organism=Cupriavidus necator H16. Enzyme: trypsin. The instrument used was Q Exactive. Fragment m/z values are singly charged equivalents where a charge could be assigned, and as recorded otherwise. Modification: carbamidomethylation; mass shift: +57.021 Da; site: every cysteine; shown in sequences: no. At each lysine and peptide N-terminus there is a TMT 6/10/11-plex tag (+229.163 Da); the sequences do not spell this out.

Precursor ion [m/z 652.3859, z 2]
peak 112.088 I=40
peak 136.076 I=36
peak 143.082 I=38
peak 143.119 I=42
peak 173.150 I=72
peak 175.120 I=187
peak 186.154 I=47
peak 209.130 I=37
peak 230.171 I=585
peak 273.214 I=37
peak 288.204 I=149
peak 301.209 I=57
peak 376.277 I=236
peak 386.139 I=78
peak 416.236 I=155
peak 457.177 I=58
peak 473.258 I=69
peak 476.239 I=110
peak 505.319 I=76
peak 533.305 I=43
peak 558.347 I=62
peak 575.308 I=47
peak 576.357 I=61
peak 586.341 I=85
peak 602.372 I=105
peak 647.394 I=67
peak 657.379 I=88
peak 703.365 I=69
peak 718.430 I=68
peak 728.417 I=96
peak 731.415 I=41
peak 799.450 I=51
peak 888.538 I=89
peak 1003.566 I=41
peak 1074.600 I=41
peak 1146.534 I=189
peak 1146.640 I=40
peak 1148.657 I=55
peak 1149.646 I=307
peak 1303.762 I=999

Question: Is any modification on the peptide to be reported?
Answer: No modifications to list.

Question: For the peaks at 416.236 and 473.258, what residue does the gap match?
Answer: The gap equals 57.022 and corresponds to glycine (G), which has a residue mass of 57.021.

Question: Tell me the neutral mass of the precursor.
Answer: It is 1302.757 Da, since (m/z − 1.00728) × 2 gives that value.

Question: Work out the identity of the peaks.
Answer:
| m/z | ion |
|---|---|
| 376.277 | y1 +K |
| 505.319 | y2 +E |
| 576.357 | y3 +A |
| 647.394 | y4 +A |
| 718.430 | y5 +A |
| 888.538 | y7 +GL |
| 1003.566 | y8 +D |
| 301.209 | b1 +A |
| 416.236 | b2 +D |
| 473.258 | b3 +G |
| 586.341 | b4 +L |
| 657.379 | b5 +A |
| 728.417 | b6 +A |
| 799.450 | b7 +A |
| 558.347 | y3-18 |
| 273.214 | a1 |
| 1303.762 | parent |
| 230.171 | intact tag |

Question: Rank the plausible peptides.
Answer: ADGLAAAEK
Posterior probability: 99%

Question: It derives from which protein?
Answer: ATP synthase subunit b (atpF, Q0K5M3), residues 41 to 49.

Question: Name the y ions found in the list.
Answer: y1, y2, y3, y4, y5, y7 and y8.